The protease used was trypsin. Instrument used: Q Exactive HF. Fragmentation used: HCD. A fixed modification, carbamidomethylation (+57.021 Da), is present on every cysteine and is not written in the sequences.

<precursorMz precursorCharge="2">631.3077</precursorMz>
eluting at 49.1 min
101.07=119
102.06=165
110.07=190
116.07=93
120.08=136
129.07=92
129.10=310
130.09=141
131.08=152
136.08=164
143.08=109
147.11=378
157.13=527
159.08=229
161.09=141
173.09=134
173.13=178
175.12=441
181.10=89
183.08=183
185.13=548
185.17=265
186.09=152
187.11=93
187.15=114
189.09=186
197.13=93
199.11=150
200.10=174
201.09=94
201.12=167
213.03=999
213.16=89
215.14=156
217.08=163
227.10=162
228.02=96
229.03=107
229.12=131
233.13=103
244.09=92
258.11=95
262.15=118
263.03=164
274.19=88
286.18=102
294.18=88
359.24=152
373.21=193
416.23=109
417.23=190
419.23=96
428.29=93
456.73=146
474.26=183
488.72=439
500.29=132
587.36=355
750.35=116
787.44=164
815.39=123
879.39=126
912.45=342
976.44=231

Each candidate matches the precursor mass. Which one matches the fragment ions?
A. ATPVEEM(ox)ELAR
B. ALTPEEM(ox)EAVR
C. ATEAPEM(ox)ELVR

The peptide is ALTPEEM(ox)EAVR (B). Looking at matched b and y ions, we get 3 for A, 9 for B and 3 for C.

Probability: 0.99
Ions assigned: immonium E (102.06); a2 (157.13); y1 (175.12); b2 (185.13); y2 (274.19); b3 (286.18); y8-CH4SO 2+ (456.73); y4 (474.26); y8 2+ (488.72); y6 (750.35); y7-CH4SO (815.39); y7 (879.39); y8-CH4SO (912.45); y8 (976.44)